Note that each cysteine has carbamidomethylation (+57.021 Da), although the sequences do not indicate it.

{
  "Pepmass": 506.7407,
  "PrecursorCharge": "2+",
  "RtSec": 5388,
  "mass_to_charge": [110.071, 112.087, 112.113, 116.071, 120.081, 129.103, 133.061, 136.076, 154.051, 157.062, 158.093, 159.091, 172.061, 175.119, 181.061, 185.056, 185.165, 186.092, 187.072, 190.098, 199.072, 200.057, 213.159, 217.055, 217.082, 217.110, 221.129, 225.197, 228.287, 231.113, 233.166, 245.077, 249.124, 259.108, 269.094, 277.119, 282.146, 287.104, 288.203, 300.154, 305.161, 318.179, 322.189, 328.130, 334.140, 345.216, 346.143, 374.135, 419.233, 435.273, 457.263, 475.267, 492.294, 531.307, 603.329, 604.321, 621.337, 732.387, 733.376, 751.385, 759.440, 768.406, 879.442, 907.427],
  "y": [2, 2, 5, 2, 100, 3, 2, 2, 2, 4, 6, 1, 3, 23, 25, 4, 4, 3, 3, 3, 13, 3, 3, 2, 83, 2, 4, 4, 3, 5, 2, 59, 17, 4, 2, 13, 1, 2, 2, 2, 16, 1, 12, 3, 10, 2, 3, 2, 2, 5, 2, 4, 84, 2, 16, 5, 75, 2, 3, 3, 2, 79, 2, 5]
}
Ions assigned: 175.119 is y(1)+ +R, 322.189 is y(2)+ +F, 435.273 is y(3)+ +L, 492.294 is y(4)+ +G, 621.337 is y(5)+ +E, 768.406 is y(6)+ +F, 245.077 is b(2)+ +DE, 158.093 is y(1)-NH3+, 305.161 is y(2)-NH3+, 475.267 is y(4)-NH3+, 603.329 is y(5)-H2O+, 751.385 is y(6)-NH3+, 879.442 is y(7)-H2O+, 374.135 is b(3)-H2O+, 217.082 is a(2)+, 187.072 is int. EG, 249.124 is int. EF-CO, 259.108 is int. EF-H2O, 277.119 is int. EF, 282.146 is int. EGL-H2O, 300.154 is int. EGL, 334.140 is int. FEG, 112.087 is R-NH3 immonium, 120.081 is F immonium
Possible peptides:
1) DEFEGLFR	confident
Modifications: none | Elemental formula: C46H65N11O15 | Error: +0.7 ppm | Bond coverage: 6 of 7 | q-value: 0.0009 | From protein: E1 ubiquitin-activating enzyme (A0A8R2AJ07) | Position in protein: 642-649 | Observed mass: 1011.467 Da | Order taken from the database: D1-E2

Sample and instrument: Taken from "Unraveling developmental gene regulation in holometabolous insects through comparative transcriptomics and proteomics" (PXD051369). Species sampled: Bombyx mori. Experimental condition: material: whole animal; time: pupa, day 3 post-pupation; stage: pupa. Proteins were subjected to digestion with trypsin. The instrument in this experiment was Orbitrap Exploris 480; ions were fragmented by HCD.